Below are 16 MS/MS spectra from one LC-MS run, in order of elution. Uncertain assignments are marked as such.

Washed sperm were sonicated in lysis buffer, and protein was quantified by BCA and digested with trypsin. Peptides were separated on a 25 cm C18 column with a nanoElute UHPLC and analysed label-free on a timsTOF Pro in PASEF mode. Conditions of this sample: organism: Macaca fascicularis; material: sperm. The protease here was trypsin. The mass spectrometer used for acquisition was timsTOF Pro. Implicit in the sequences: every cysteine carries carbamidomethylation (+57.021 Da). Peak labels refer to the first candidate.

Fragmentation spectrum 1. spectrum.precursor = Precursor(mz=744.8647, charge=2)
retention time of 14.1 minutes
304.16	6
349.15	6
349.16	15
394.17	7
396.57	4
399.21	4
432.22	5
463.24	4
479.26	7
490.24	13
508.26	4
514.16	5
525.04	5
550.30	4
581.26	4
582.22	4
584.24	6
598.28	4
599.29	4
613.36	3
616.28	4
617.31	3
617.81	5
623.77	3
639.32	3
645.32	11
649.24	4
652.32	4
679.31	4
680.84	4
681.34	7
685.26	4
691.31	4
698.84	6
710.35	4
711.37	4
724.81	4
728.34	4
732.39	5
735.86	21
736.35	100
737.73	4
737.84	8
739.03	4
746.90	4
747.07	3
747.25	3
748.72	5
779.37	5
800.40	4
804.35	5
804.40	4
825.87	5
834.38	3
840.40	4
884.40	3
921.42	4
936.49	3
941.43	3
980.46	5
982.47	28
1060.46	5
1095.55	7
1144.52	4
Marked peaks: 639.32 y5, 710.35 y6, 982.47 y9, 1095.55 y10, 645.32 y12++, 680.84 y13++, 779.37 b8, 490.24 b5-NH3, 980.46 b10-NH3, 735.86 precursor-H2O++, 736.35 precursor-NH3++
Proposed peptide: QAGHLGSQAFYPGR, 0.90
PTMs: none; Formula: C66H97N21O19; Calculated monoisotopic mass: 1487.7270 Da; Precursor error: -8.1 ppm; Bond coverage: 6 of 13; Neutral mass: 1487.715 Da; Order taken from the database: G3-H4, G6-Q8, F10-R14

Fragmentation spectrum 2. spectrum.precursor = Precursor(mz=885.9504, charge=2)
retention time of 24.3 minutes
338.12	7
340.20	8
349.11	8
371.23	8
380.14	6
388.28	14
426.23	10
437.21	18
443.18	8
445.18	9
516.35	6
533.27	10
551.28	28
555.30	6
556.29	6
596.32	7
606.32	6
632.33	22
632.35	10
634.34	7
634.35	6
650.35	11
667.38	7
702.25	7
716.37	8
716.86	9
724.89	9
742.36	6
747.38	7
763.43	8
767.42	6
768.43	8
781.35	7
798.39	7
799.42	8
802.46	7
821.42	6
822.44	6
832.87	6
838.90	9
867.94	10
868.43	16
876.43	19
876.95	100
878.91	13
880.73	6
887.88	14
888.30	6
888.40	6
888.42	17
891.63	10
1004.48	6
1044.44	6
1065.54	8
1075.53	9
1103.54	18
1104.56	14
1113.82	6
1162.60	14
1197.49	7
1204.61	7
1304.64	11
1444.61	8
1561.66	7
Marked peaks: 388.28 y3, 632.35 y5, 747.38 y6, 1103.54 y9, 821.42 y14++, 767.42 b7, 551.28 b5-H2O
Proposed peptide: EPIQTVVEQDEDIKK, 0.90
PTMs: none; Formula: C76H127N19O29; Calculated monoisotopic mass: 1769.9047 Da; Precursor error: -10.4 ppm; Bond coverage: 6 of 14; Neutral mass: 1769.886 Da; Order taken from the database: P2-V6, E8-Q9, E11-D12, I13-K15

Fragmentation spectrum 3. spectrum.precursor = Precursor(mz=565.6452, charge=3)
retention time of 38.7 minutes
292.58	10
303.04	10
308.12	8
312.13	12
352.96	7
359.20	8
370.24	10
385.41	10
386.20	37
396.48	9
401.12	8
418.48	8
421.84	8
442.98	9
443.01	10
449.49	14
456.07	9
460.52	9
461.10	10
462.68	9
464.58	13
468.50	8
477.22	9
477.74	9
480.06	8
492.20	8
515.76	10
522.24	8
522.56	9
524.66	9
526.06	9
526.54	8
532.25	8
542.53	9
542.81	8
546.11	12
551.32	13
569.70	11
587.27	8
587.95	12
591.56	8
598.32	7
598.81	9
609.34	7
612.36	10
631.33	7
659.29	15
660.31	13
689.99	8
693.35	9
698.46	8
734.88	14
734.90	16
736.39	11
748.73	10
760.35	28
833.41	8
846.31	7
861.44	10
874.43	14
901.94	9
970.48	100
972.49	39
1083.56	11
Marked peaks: 522.24 y5, 659.29 y6, 760.35 y7, 970.48 y9, 1083.56 y10, 734.90 y14++, 612.36 b6, 312.13 int. HSS, 386.20 int. SGIQ
Proposed peptide: LISGIQLPLTHSSSNK, 0.90
PTMs: none; Formula: C74H127N21O24; Calculated monoisotopic mass: 1693.9363 Da; Precursor error: -13.3 ppm; Bond coverage: 6 of 15; Neutral mass: 1693.914 Da; Order taken from the database: S3-Q6, P8-L9, S12-K16

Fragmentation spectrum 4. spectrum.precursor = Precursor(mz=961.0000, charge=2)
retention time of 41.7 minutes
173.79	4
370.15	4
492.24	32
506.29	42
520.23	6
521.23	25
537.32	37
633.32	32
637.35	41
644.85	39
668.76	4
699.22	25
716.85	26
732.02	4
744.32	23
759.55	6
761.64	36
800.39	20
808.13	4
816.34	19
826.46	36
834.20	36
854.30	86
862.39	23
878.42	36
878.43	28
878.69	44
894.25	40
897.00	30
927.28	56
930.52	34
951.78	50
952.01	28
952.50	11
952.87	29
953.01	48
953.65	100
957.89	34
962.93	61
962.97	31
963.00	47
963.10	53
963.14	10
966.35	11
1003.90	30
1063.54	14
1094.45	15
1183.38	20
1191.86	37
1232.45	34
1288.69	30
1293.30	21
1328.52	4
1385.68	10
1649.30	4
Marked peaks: 537.32 y4, 878.43 y7, 1288.69 y11, 644.85 y11++, 520.23 b5, 633.32 b6, 492.24 a5, 952.50 precursor-NH3++
Proposed peptide: EYGGIIPISLPEDHRPK, 0.90
PTMs: none; Formula: C87H137N23O26; Calculated monoisotopic mass: 1920.0105 Da; Precursor error: -13.0 ppm; Bond coverage: 4 of 16; Neutral mass: 1919.985 Da; Order taken from the database: E1-I5, P7-L10, P11-D13, H14-K17

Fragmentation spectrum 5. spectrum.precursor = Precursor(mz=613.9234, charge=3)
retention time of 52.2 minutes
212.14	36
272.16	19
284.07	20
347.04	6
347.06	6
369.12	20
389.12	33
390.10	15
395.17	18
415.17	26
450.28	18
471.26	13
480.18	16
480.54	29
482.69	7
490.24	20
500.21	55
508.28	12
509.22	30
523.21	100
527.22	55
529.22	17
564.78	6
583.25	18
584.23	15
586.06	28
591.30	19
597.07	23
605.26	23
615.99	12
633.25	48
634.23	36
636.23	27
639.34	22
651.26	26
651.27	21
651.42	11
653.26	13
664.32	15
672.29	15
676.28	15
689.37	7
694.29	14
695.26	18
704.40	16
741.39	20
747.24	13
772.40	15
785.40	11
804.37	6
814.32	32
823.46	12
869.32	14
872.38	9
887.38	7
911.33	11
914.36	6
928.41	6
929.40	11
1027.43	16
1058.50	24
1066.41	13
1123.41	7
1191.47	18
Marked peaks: 523.21 y4, 651.27 y5, 814.32 y6, 527.22 b4, 395.17 b3-H2O, 509.22 b4-H2O
Proposed peptide: EPWNPCELYQGMCR, 0.90
PTMs: only the fixed ones; Formula: C78H114N22O24S3; Calculated monoisotopic mass: 1838.7538 Da; Precursor error: -3.0 ppm; Bond coverage: 4 of 13; Neutral mass: 1838.748 Da; Order taken from the database: E1-N4, P5-L8, G11-R14

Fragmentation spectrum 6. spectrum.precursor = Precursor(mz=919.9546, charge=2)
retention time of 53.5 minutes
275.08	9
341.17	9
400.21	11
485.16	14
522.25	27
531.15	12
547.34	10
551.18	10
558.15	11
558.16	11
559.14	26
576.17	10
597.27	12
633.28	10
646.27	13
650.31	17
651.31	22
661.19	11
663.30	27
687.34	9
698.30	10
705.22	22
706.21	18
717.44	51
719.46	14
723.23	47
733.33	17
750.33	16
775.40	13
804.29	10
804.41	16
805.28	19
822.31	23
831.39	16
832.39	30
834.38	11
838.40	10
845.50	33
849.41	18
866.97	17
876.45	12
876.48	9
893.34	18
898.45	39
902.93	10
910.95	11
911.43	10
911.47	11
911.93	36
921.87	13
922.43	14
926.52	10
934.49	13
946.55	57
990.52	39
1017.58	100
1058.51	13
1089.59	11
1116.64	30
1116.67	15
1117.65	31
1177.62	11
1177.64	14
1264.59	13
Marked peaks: 547.34 y5, 717.44 y7, 845.50 y8, 946.55 y9, 1017.58 y10, 1116.67 y11, 576.17 b5, 723.23 b6, 822.31 b7, 893.34 b8, 558.16 b5-H2O, 559.14 b5-NH3, 705.22 b6-H2O, 706.21 b6-NH3, 804.29 b7-H2O, 805.28 b7-NH3, 910.95 precursor-H2O++, 911.43 precursor-NH3++
Proposed peptide: EGDCNFVATQGISSIIK, 0.90
PTMs: only the fixed ones; Formula: C78H127N21O28S; Calculated monoisotopic mass: 1837.8880 Da; Precursor error: +3.6 ppm; Bond coverage: 7 of 16; Neutral mass: 1837.895 Da; Order taken from the database: E1-N5, G11-I12, S13-K17

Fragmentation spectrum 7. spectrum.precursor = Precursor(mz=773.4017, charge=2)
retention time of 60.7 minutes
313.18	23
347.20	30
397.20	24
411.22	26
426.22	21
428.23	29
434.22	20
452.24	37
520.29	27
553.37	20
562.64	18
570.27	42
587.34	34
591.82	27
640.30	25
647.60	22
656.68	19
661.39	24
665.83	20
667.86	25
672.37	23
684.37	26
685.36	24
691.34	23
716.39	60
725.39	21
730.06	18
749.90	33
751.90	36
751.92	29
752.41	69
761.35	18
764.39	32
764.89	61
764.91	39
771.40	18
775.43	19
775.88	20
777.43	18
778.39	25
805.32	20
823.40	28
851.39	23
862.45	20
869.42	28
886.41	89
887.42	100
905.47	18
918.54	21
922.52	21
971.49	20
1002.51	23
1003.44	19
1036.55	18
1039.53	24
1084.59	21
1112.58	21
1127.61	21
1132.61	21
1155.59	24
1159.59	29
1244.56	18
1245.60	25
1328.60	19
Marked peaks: 347.20 y3, 434.22 y4, 775.43 y7, 862.45 y8, 684.37 b6, 771.40 b7, 886.41 b8, 1112.58 b10, 691.34 b13-H2O++, 764.39 precursor-H2O++, 764.89 precursor-NH3++, 887.42 b8 isotope
Proposed peptide: ARDDLISDLLSEAK, 0.90
PTMs: none; Formula: C65H112N18O25; Calculated monoisotopic mass: 1544.8046 Da; Precursor error: -10.2 ppm; Bond coverage: 5 of 13; Neutral mass: 1544.789 Da; Order taken from the database: A1-I6, E12-K14

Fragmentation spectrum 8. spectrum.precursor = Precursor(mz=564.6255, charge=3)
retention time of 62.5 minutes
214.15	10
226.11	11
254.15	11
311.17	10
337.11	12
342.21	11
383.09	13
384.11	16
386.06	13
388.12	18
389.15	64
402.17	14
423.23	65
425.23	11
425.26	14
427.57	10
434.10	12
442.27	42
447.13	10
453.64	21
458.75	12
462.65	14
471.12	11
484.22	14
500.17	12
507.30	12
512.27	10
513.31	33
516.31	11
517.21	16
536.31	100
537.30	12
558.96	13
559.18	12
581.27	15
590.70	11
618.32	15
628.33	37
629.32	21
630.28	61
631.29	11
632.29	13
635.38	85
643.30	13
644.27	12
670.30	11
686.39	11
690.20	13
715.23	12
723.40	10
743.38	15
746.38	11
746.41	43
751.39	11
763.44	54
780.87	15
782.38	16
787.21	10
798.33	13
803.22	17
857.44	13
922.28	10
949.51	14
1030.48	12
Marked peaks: 423.23 y3, 536.31 y4, 635.38 y5, 763.44 y6, 949.51 y8, 402.17 b3, 630.28 b5, 743.38 b6, 746.41 y6-NH3, 782.38 b7-H2O, 214.15 a2, 558.96 precursor-NH3+++, 389.15 int. CLD, 517.21 int. QCLD
Proposed peptide: IQCLDLGEQVLTFR, 0.99
PTMs: only the fixed ones; Formula: C74H122N20O23S; Calculated monoisotopic mass: 1690.8712 Da; Precursor error: -9.8 ppm; Bond coverage: 7 of 13; Neutral mass: 1690.855 Da; Order taken from the database: I1-C3, L4-D5, G7-E8, T12-R14

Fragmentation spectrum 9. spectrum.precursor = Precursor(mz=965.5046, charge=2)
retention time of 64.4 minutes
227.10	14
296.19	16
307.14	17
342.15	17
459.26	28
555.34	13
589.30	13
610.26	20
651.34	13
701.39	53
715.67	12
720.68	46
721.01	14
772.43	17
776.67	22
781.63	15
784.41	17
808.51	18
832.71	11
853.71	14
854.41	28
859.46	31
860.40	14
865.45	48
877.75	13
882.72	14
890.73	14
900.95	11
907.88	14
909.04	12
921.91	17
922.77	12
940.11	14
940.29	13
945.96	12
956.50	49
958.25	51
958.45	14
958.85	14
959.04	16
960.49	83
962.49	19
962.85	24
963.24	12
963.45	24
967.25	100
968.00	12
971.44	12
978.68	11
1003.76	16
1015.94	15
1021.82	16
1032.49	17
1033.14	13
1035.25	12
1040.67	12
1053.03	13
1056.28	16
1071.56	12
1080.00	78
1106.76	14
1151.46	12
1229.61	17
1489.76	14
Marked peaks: 459.26 y4, 701.39 y6, 772.43 y7, 859.46 y8, 960.49 y9, 865.45 y16++, 555.34 b5, 784.41 b7, 1071.56 b10, 1229.61 b12, 296.19 b3-H2O, 854.41 b8-NH3, 956.50 precursor-H2O++
Proposed peptide: TVLQIDNSVTSALEGINR, 0.90
PTMs: none; Formula: C81H140N24O30; Calculated monoisotopic mass: 1929.0167 Da; Precursor error: -11.4 ppm; Bond coverage: 8 of 17; Neutral mass: 1928.995 Da; Order taken from the database: T1-V2, L3-I5, D6-N7, S8-V9, L13-E14, G15-R18

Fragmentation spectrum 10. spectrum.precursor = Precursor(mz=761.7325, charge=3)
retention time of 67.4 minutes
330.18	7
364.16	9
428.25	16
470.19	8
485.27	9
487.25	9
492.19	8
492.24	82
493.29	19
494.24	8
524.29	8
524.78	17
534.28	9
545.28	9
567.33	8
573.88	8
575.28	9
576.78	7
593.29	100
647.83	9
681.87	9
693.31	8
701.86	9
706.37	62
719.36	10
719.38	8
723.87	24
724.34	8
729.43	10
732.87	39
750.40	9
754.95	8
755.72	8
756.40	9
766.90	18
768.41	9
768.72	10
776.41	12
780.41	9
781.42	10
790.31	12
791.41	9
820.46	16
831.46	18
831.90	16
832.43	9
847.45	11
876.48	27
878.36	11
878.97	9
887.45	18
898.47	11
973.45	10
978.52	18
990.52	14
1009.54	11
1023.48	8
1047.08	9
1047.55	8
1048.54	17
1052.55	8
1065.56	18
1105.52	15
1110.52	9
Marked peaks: 492.24 y4, 593.29 y5, 706.37 y6, 876.48 y8, 990.52 y9, 831.46 b8, 978.52 b9, 1065.56 b10, 732.87 b14++, 428.25 y4-CH4SO, 575.28 y5-H2O, 487.25 y9-NH3++, 887.45 y16-H2O++, 1047.55 b10-H2O, 723.87 b14-H2O++, 780.41 b15-H2O++, 755.72 precursor-H2O+++, 364.16 int. HPE
Proposed peptide: GIALHPELFSIDNGLLTPTM(ox)K, 0.90
PTMs: oxidation on M20; Formula: C103H167N25O31S; Calculated monoisotopic mass: 2282.1981 Da; Precursor error: -9.8 ppm; Bond coverage: 9 of 20; Neutral mass: 2282.176 Da; Order taken from the database: G1-L8, I11-D12, P18-K21

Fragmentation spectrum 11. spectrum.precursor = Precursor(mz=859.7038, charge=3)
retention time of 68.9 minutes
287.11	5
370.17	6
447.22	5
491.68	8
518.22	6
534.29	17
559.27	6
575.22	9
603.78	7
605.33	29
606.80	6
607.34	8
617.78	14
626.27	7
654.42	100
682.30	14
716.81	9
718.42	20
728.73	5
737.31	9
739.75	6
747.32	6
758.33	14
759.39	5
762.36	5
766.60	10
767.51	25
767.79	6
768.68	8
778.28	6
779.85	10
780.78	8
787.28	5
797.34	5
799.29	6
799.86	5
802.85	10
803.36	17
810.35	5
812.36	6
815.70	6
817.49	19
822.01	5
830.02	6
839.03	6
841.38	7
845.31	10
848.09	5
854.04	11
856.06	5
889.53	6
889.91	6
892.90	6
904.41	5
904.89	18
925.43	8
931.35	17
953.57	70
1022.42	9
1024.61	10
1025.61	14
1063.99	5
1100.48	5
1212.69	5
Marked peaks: 534.29 y5, 605.33 y6, 718.42 y7, 817.49 y8, 759.39 y14++, 889.91 y16++, 925.43 y17++, 1063.99 y20++, 799.29 b8, 780.78 b14++, 845.31 b15++, 1022.42 b19++, 854.04 precursor-NH3+++
Proposed peptide: TSDM(ox)GGYATCHDFTEAVIAALPHP, 0.90
PTMs: oxidation on M4; Formula: C111H165N29O38S2; Calculated monoisotopic mass: 2576.1312 Da; Precursor error: -16.1 ppm; Bond coverage: 10 of 23; Neutral mass: 2576.090 Da; Order taken from the database: T1-M4, G5-Y7, T9-C10, H11-T14, A20-P24
Probable second peptide in the scan: TFSHELSDFGLESTAGEIPVVAIR/3 at m/z 859.10, with 654.42 y6, 767.51 y7, 953.57 y9, 1024.61 y10, 1212.69 y12

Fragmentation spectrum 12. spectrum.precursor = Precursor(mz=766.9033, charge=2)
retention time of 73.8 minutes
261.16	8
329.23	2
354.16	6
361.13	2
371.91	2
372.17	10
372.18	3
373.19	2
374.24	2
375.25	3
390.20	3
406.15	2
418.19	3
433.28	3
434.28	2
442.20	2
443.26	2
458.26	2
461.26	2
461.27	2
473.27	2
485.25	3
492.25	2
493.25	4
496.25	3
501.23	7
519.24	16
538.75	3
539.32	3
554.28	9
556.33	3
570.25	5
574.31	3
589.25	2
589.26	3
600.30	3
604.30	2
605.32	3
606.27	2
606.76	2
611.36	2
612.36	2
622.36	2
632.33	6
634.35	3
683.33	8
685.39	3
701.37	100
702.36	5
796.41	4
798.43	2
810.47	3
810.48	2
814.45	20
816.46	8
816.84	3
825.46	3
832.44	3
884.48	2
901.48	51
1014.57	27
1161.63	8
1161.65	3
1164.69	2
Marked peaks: 701.37 y6, 814.45 y7, 901.48 y8, 1014.57 y9, 1161.65 y10, 372.17 b3, 519.24 b4, 632.33 b5, 832.44 b7, 884.48 y8-NH3, 354.16 b3-H2O, 501.23 b4-H2O, 261.16 int. LF, 374.24 int. LFL, 461.27 int. LFLS
Proposed peptide: EELFLSIPCVLGR, 0.45; alternatively EEIFLSIPCVLGR, 0.45
These differ only by I and L, which have the same mass.
Neutral mass: 1531.792 Da

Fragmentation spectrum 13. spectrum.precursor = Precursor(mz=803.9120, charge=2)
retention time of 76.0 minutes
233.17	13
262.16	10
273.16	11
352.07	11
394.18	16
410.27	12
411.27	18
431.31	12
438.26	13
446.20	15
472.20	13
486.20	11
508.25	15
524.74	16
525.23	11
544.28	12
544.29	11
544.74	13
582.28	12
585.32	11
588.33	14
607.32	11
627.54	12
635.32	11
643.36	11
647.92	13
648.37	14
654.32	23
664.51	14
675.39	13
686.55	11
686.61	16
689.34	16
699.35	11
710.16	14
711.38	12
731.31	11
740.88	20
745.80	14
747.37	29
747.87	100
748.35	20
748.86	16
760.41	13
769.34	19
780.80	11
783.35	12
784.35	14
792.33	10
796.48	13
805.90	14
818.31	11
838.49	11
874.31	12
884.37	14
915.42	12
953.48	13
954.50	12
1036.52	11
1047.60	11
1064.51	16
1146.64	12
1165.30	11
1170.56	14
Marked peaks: 394.18 y3, 654.32 y5, 747.37 y13++, 711.38 b7, 1064.51 y8-H2O
Proposed peptide: LPAGVSWLEFICSK, 0.90
PTMs: only the fixed ones; Formula: C75H115N17O20S; Calculated monoisotopic mass: 1605.8225 Da; Precursor error: -8.1 ppm; Bond coverage: 4 of 13; Neutral mass: 1605.809 Da; Order taken from the database: P2-W7, L8-E9, F10-I11, C12-K14

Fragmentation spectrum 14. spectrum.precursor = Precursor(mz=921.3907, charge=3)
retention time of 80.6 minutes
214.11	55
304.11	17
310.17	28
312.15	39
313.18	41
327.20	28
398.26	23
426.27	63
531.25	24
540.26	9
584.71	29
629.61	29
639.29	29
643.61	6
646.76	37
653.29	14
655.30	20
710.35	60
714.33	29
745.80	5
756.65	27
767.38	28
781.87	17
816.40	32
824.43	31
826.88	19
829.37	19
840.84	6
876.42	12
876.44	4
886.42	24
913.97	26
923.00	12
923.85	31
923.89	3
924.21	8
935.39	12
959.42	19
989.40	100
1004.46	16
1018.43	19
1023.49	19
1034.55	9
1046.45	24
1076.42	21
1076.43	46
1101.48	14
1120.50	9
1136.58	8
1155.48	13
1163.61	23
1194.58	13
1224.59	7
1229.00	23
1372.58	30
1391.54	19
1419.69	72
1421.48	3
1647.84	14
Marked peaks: 829.37 y6, 989.40 y7, 1076.43 y8, 646.76 y10++, 1046.45 y17++, 310.17 b3, 540.26 b5, 653.29 b6-H2O
Proposed peptide: (pyro)-QVVETMGLFHDMVSESCESYFQR, 0.90
PTMs: cyclisation to pyroglutamate on the N-terminus; Formula: C119H176N30O40S3; Calculated monoisotopic mass: 2761.1822 Da; Precursor error: -11.6 ppm; Bond coverage: 7 of 22; Neutral mass: 2761.150 Da; Order taken from the database: Q1-V3, E4-T5, G7-V13, S14-E15, E18-R23

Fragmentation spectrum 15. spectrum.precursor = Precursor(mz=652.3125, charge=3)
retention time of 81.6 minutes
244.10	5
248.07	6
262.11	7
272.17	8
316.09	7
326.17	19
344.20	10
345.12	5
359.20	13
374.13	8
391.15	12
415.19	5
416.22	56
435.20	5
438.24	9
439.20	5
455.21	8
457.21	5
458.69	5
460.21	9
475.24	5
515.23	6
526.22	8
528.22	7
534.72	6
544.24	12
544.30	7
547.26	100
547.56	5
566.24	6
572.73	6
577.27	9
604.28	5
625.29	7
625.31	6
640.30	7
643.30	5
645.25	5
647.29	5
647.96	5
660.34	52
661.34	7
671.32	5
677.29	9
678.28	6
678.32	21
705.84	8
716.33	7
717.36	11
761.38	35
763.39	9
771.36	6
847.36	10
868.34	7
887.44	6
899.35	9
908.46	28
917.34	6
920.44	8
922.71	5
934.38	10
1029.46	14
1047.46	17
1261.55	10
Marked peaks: 272.17 y2, 359.20 y3, 416.22 y4, 547.26 y5, 660.34 y6, 761.38 y7, 908.46 y8, 262.11 b2, 391.15 b3, 716.33 b6, 847.36 b7, 934.38 b8, 1047.46 b9, 643.30 y6-NH3, 374.13 b3-NH3, 917.34 b8-NH3, 1029.46 b9-H2O, 326.17 int. PLD, 455.21 int. EPLD, 544.24 int. PLDMS
Proposed peptide: FNEPLDMSLFTLMGSPR, 0.99
PTMs: none; Formula: C87H135N21O26S2; Calculated monoisotopic mass: 1953.9329 Da; Precursor error: -8.8 ppm; Bond coverage: 12 of 16; Neutral mass: 1953.916 Da; Order taken from the database: F1-N2, P4-D6, P16-R17

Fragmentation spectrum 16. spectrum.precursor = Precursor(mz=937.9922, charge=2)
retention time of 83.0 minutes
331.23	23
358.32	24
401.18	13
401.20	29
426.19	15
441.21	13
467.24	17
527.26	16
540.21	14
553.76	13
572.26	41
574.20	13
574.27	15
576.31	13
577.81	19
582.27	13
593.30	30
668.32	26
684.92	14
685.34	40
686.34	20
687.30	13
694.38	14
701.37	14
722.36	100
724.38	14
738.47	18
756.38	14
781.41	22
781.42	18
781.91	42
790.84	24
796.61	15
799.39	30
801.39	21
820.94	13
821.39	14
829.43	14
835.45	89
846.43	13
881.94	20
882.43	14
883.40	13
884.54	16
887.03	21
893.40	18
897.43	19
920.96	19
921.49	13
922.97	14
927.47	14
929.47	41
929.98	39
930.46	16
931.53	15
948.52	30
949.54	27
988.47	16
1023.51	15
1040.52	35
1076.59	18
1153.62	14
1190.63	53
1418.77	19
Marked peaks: 331.23 y3, 722.36 y6, 835.45 y7, 948.52 y8, 1076.59 y9, 1190.63 y10, 781.42 y14++, 401.20 b4, 572.26 b6, 685.34 b7, 799.39 b8, 1040.52 b10, 1153.62 b11, 668.32 b7-NH3, 1023.51 b10-NH3, 929.47 precursor-NH3++
Proposed peptide: LAESGNLNQLIEDFLAK, 0.99
PTMs: none; Formula: C83H135N21O28; Calculated monoisotopic mass: 1873.9785 Da; Precursor error: -4.6 ppm; Bond coverage: 9 of 16; Neutral mass: 1873.970 Da; Order taken from the database: L1-E3, G5-N6, E12-F14, L15-K17